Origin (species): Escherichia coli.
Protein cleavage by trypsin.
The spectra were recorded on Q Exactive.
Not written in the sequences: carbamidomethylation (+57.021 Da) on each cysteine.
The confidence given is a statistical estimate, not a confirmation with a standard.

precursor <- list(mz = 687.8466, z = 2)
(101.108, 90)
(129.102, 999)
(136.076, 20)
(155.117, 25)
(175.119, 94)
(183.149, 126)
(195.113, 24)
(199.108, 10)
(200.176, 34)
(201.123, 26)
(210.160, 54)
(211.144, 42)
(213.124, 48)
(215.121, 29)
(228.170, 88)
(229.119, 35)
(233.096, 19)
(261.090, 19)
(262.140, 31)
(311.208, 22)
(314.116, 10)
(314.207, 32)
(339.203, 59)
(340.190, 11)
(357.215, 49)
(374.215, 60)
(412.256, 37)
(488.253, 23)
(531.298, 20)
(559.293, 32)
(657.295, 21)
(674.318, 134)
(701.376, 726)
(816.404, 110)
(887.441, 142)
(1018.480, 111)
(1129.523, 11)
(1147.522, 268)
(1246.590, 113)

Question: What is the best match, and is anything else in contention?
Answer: KVEMADPMVAQR
Match probability: 99%

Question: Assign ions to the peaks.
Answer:
- y6, 701.38
- y10, 1147.52
- y8, 887.44
- b6, 674.32
- y11, 1246.59
- y9, 1018.48
- y7, 816.40
- y1, 175.12
- a1, 101.11
- b2, 228.17
- y3, 374.22
- b3-18, 339.20
- b2-18, 210.16
- b3, 357.22
- b2-17, 211.14
- VE internal, 229.12
- a2, 200.18
- b5, 559.29
- VE-28 internal, 201.12
- b4, 488.25
- b6-17, 657.30
- a5, 531.30
- EM-28 internal, 233.10
- EM internal, 261.09
- b3-17, 340.19
- y10-18, 1129.52

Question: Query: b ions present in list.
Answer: b2, b3, b4, b5 and b6.